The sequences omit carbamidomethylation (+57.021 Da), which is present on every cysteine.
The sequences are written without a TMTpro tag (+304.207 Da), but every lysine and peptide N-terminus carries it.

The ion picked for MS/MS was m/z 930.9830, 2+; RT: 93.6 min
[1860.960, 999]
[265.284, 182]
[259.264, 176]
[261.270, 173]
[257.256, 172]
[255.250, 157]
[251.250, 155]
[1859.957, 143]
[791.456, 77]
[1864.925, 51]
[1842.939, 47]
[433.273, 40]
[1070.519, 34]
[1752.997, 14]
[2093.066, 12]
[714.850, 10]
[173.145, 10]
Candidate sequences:
* QPFDYDPNEK	60%
Observed mass: 1859.951 Da
Ions assigned: 433.273 [b_1]; 714.850 [y_9²⁺]; 791.456 [y_4]; 1070.519 [b_6]; 1860.960 [p]

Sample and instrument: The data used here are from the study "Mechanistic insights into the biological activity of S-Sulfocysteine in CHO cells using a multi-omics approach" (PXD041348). Source organism: Cricetulus griseus. Conditions of this sample: run type: fraction series; strain: CHO-K1 GS; material: cells; extract: tryptic peptides, high pH reversed-phase fraction; fraction: fraction 2. The sample was digested using trypsin. Run on timsTOF Pro.